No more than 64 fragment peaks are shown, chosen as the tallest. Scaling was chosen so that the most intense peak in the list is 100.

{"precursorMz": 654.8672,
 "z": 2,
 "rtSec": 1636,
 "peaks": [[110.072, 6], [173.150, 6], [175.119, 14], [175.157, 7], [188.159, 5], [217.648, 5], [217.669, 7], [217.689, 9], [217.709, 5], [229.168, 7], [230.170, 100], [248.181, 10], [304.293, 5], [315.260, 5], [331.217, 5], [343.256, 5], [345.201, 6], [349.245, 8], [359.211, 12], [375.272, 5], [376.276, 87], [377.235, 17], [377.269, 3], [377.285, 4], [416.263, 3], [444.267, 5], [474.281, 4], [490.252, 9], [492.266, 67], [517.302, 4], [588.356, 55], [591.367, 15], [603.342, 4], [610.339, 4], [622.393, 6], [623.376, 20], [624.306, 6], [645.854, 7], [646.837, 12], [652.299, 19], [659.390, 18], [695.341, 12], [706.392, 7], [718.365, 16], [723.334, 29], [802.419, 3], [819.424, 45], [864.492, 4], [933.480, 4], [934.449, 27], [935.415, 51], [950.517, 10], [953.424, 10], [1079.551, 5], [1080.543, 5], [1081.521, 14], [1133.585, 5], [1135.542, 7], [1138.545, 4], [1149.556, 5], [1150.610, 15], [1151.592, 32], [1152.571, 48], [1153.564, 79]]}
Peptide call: (+229.16)-EMLDTNK(+229.16), probability 99%
Molecular formula: C50[13C]8H99N11[15N]2O18S; Monoisotopic mass: 1307.7161 Da; Intensity explained: 26%; Residues the ladder does not order: T5-N6
Explained peaks:
- tag ion, 230.170
- y1+, 376.276
- b4+, 718.365
- y3+, 591.367
- b1+, 359.211
- y6+, 950.517
- b2+, 490.252
- y4+, 706.392
- p-H2O++, 645.854
- a1+, 331.217
- y6-NH3+, 933.480
- b3+, 603.342
Likely also present: (+229.16)-FDC(+57.02)APDK(+229.16) [z=2] - b2+ 492.266, y3+ 588.356, b3+ 652.299, y4+ 659.390, b4+ 723.334, y5+ 819.424, y6+ 934.449, b6+ 935.415

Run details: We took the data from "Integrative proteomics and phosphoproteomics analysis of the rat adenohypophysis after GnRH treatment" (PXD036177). Species: Rattus norvegicus. Sample conditions: material: adenohypophysis; multiplexed conditions: negative control and GnRH (gonadorelin) treated. The protein sample was treated with trypsin for digestion. The fragmentation method was HCD, and the measurements were made on Q Exactive HF.